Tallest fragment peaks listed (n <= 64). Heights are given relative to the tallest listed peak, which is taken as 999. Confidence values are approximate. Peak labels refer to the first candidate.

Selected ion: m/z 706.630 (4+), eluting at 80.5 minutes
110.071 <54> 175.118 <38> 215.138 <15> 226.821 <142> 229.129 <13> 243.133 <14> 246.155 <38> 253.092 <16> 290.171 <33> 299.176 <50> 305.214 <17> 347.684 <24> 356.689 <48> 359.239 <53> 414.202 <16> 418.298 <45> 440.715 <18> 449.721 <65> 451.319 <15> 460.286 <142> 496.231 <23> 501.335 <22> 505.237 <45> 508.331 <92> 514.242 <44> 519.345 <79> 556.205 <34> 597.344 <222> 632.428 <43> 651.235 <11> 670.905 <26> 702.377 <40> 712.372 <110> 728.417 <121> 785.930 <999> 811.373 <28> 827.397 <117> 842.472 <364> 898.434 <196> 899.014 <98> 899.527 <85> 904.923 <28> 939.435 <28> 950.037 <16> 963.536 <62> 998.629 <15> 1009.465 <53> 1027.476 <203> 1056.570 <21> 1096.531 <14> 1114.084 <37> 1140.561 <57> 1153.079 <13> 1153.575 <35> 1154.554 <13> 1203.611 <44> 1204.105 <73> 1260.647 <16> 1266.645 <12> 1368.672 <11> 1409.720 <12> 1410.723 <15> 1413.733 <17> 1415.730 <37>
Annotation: 175.12 y(1); 246.16 y(2); 359.24 y(3); 460.29 y(4); 597.34 y(5); 299.18 y(5)²⁺; 712.37 y(6); 356.69 y(6)²⁺; 827.40 y(7); 414.20 y(7)²⁺; 898.43 y(8); 449.72 y(8)²⁺; 1027.48 y(9); 514.24 y(9)²⁺; 1140.56 y(10); 1368.67 y(12); 904.92 y(16)²⁺; 1096.53 y(19)²⁺; 1153.08 y(20)²⁺; 1203.61 y(21)²⁺; 418.30 b(1); 519.35 b(2); 632.43 b(3); 508.33 b(6)²⁺; 670.91 b(9)²⁺; 728.42 b(10)²⁺; 785.93 b(11)²⁺; 842.47 b(12)²⁺; 899.01 b(13)²⁺; 963.54 b(14)²⁺; 1056.57 b(16)²⁺; 1114.08 b(17)²⁺; 229.13 y(2)-NH3; 290.17 y(5)-H2O²⁺; 347.68 y(6)-H2O²⁺; 440.72 y(8)-H2O²⁺; 1009.47 y(9)-H2O; 505.24 y(9)-H2O²⁺; 501.34 b(2)-H2O; 998.63 b(6)-NH3; 702.38 prec-NH3⁴⁺; 215.14 int TI; 243.13 int LE; 253.09 int DH; 556.21 int PPMDD; 110.07 immonium H; 305.21 intact tag; 1204.11 y(21)²⁺ 13C
Best hit: (tmtpro)-LTIQVRPPMDDLLEADDHTIAR, probability 99%
Modified residues: a TMTpro tag on the N-terminus | Formula: C116[13C]7H204N32[15N]2O39S | Calculated monoisotopic mass: 2822.4921 Da | Share of listed intensity explained: 89% | Bonds covered: 17 of 21 | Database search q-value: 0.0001 | Precursor neutral mass: 2822.491 Da

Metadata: Digestion enzyme: trypsin. Note that the instrument was Orbitrap Fusion Lumos.